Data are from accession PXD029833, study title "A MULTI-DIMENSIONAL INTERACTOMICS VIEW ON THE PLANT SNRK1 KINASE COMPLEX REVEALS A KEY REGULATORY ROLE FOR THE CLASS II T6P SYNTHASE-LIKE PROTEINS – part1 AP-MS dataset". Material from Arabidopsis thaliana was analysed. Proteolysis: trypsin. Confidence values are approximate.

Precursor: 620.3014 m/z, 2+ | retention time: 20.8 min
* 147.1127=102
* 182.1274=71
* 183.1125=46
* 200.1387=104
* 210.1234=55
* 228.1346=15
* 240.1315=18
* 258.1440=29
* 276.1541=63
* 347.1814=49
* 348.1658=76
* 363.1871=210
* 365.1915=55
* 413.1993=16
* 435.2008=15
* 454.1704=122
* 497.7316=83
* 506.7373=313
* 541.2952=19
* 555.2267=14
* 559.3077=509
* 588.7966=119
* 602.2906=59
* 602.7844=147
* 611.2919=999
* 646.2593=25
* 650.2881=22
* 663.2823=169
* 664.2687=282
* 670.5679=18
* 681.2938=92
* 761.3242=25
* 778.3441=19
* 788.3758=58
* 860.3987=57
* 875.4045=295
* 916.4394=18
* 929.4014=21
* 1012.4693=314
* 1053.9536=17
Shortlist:
#1 QVHSNDPVSEK: confident
Modified residues: none
Formula: C51H82N16O20
Calculated monoisotopic mass: 1238.5891 Da
Precursor mass error: -0.7 ppm
Cleavages seen: 8 of 10
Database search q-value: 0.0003
Precursor neutral mass: 1238.588 Da
Order not shown by the fragments: Q1-V2, N5-D6
Explained peaks: y1 = 147.1127, y2 = 276.1541, y3 = 363.1871, y5 = 559.3077, y7 = 788.3758, y8 = 875.4045, y9 = 1012.4693, y9(2+) = 506.7373, b2 = 228.1346, b3 = 365.1915, b6 = 681.2938, b7 = 778.3441, y2-18 = 258.1440, y5-18 = 541.2952, y9-18(2+) = 497.7316, b2-18 = 210.1234, b3-18 = 347.1814, b3-17 = 348.1658, b4-17 = 435.2008, b6-18 = 663.2823, b6-17 = 664.2687, b7-17 = 761.3242, a2 = 200.1387, p-18(2+) = 611.2919, internal PVSE = 413.1993, internal HSND = 454.1704